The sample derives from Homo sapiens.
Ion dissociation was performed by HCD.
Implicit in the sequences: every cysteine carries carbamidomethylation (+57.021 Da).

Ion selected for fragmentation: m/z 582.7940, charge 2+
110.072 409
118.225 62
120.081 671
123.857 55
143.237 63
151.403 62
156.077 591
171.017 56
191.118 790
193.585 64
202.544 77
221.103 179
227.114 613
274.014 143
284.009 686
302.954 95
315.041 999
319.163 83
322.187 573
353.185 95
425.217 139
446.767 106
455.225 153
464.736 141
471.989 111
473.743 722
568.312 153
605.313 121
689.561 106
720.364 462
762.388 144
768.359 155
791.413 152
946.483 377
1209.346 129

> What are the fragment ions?
110.072 imm(H), 120.081 imm(F), 156.077 y_1, 191.118 a_2, 227.114 y_2, 353.185 y_6²⁺, 425.217 y_8²⁺, 455.225 y_4, 464.736 y_9-H2O²⁺, 473.743 y_9²⁺, 568.312 y_5, 762.388 y_7, 946.483 y_9

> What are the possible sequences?
AFPSGHLLDAH
Conf.: 0.99

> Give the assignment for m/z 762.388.
m/z: 762.388 | Ion: y_7 | Description: the last 7 residues (GHLLDAH), charge 1+

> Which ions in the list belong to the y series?
y1, y2, y4, y5, y6, y7, y8 and y9.